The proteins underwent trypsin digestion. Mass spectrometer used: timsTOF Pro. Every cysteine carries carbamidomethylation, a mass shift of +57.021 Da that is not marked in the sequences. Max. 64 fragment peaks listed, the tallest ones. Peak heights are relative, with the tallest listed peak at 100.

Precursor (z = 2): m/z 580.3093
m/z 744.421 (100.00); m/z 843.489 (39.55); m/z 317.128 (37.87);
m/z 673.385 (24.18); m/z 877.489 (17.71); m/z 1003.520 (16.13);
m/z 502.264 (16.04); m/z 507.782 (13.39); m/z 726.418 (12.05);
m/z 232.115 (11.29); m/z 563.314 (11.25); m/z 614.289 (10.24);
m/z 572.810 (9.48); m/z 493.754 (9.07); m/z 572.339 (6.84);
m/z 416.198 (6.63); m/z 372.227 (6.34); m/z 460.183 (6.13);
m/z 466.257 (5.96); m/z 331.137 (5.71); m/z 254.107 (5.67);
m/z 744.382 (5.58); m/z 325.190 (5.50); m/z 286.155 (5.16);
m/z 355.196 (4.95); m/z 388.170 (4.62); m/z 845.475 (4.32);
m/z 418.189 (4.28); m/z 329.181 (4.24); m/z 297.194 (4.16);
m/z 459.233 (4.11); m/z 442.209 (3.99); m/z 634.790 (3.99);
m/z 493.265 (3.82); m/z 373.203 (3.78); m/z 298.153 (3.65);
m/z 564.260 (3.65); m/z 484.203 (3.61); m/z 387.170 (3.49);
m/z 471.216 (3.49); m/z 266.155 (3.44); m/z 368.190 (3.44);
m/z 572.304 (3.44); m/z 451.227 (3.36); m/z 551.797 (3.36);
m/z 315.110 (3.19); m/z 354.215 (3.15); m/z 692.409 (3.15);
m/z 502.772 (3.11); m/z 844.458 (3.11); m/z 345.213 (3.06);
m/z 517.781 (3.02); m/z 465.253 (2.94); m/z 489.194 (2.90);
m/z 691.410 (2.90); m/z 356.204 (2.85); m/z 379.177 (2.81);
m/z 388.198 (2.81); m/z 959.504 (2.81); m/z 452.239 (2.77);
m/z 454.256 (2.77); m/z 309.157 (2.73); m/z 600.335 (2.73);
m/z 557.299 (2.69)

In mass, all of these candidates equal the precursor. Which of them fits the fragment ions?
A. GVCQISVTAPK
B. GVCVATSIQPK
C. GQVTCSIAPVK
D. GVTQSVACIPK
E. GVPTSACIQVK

Answer: B, GVCVATSIQPK. Matched b and y ions by option: 6 for A, 10 for B, 1 for C, 4 for D and 4 for E.

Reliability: 99%
Fragment ions: 372.23: y3; 572.34: y5; 673.39: y6; 744.42: y7; 843.49: y8; 1003.52: y9; 502.26: y9^2; 551.80: y10^2; 317.13: b3; 416.20: b4; 354.22: y3-H2O; 355.20: y3-NH3; 726.42: y7-H2O; 493.27: y9-H2O^2; 493.75: y9-NH3^2; 388.20: a4; 329.18: internal SIQ